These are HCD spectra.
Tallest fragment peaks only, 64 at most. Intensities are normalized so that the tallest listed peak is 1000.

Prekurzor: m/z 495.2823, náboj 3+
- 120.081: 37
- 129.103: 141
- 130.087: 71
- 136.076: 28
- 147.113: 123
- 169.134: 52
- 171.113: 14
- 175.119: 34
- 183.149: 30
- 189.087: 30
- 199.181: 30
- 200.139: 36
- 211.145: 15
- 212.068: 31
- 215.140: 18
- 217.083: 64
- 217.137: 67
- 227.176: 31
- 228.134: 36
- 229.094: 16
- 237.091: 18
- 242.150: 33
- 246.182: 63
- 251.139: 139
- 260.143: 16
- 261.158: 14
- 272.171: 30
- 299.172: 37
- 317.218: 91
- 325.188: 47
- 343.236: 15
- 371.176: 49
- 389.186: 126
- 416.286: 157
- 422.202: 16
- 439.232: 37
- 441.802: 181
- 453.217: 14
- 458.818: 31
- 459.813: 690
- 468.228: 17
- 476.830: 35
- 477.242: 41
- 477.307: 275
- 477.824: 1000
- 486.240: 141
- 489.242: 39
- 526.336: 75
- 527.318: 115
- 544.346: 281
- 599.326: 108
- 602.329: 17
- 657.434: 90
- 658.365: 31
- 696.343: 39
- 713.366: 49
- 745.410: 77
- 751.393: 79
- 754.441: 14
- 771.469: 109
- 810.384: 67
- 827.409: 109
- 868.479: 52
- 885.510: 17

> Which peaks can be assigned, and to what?
y1 = 147.113, y2 = 246.182, y3 = 317.218, y4 = 416.286, y5 = 544.346, y6 = 657.434, y7 = 771.469, y8 = 885.510, b2 = 260.143, b3 = 389.186, b4 = 486.240, b5 = 599.326, b6 = 713.366, b7 = 827.409, y1-H2O = 129.103, y1-NH3 = 130.087, y5-NH3 = 527.318, y7-NH3 = 754.441, b3-H2O = 371.176, b4-H2O = 468.228, b6-NH3 = 696.343, b7-NH3 = 810.384, int QVA = 299.172, int PLN = 325.188, int PLNN = 439.232

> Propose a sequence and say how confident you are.
#1 KMEPLNNLQVAVK	confident, 99%